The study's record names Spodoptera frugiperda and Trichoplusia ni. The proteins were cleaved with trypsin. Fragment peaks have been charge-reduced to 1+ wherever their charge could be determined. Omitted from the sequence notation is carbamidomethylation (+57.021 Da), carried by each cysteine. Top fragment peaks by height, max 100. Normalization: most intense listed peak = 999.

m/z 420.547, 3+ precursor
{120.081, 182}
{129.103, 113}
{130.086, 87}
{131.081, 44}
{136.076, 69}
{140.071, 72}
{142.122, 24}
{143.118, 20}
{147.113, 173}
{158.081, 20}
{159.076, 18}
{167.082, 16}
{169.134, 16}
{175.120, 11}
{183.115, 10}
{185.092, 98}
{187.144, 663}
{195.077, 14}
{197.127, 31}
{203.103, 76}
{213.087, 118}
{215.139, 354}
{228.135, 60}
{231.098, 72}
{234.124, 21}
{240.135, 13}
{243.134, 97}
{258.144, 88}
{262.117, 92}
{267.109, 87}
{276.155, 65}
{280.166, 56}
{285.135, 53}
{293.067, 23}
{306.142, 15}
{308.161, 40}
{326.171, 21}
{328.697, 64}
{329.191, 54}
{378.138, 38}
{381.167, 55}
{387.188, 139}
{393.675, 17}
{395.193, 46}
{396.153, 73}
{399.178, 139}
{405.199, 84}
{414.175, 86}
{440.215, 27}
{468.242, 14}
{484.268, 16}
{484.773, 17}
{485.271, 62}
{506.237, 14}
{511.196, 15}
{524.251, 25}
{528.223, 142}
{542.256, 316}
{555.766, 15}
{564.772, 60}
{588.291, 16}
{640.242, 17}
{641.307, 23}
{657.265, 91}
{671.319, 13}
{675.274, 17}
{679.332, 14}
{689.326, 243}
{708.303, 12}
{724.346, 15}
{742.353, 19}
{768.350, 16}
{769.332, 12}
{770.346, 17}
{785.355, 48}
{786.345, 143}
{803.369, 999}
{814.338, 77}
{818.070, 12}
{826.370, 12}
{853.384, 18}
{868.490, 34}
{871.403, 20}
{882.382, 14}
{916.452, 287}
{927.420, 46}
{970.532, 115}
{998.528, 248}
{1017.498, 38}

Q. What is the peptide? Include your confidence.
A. {"IETINFHEEK": "99%"}

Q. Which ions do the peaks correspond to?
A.
Imm-F	120.081
y1-H2O	129.103
y1-NH3	130.086
y1	147.113
y3(2+)	203.103
internal ET-H2O	213.087
a2	215.139
internal IN	228.135
internal ET	231.098
internal NF-CO	234.124
b2	243.134
y2-H2O	258.144
internal NF	262.117
internal HE	267.109
y2	276.155
internal FH	285.135
b3-H2O	326.171
internal HEE-H2O	378.138
y3-H2O	387.188
y6-NH3(2+)	393.675
internal HEE	396.153
internal NFH	399.178
y3	405.199
internal FHE	414.175
y4-H2O	524.251
internal NFHE	528.223
y4	542.256
y9-H2O(2+)	564.772
y5-H2O	671.319
y5	689.326
y6-H2O	785.355
y6-NH3	786.345
y6	803.369
y7	916.452
y8	1017.498